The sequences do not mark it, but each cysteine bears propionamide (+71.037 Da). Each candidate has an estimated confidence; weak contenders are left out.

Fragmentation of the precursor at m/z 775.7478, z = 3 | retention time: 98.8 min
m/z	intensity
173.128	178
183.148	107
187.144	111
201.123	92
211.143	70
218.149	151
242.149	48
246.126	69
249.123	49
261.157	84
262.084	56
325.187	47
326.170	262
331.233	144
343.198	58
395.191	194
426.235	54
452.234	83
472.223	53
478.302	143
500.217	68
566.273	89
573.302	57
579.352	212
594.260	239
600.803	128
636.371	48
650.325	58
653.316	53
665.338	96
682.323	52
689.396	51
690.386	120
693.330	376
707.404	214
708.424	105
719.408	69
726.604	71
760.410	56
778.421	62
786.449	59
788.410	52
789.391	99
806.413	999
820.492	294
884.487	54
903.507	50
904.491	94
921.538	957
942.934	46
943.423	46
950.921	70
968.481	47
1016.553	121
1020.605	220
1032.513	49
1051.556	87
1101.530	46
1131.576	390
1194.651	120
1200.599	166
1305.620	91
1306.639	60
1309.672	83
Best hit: VGADNHVLPLDCVTLQTFLAK
Confidence: 99%
Chemical formula: C104H169N27O31S
Theoretical neutral mass: 2324.2199 Da
Explained intensity: 74%
Source protein: Glycogen debranching enzyme (AGL, P35573)
Species: Homo sapiens
Residues the ladder does not order: V1-H6, A20-K21
Peak labels: 183.148 -> LP-CO internal, 201.123 -> y2-NH3+, 211.143 -> LP internal, 218.149 -> y2+, 242.149 -> LQ internal, 249.123 -> TF internal, 261.157 -> FL internal, 325.187 -> TLQ-H2O internal, 326.170 -> PLD internal, 331.233 -> y3+, 343.198 -> TLQ internal, 452.234 -> b9++, 478.302 -> y4+, 500.217 -> PLDC internal, 579.352 -> y5+, 594.260 -> b6+, 653.316 -> b12++, 665.338 -> a7+, 689.396 -> y6-H2O+, 690.386 -> y6-NH3+, 693.330 -> b7+, 707.404 -> y6+, 760.410 -> y13++, 778.421 -> a8+, 788.410 -> b8-H2O+, 789.391 -> b8-NH3+, 806.413 -> b8+, 820.492 -> y7+, 921.538 -> y8+, 1016.553 -> b10+, 1020.605 -> y9+, 1131.576 -> b11+, 1194.651 -> y10+, 1305.620 -> b12+, 1309.672 -> y11+

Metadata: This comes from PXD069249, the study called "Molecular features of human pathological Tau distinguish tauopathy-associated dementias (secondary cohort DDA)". Species: Homo sapiens. Brain homogenised, sarkosyl-insoluble fraction isolated, FASP digestion with trypsin, C18 desalting; nanoLC (120 min gradient, C18) on Q Exactive, label-free DDA with HCD. Experimental condition: material: brain tissue, Brodmann area 39; extract: sarkosyl-insoluble fraction; clinical group: Pick's disease. Proteolysis: trypsin. Instrument = Q Exactive HF; fragmentation = HCD.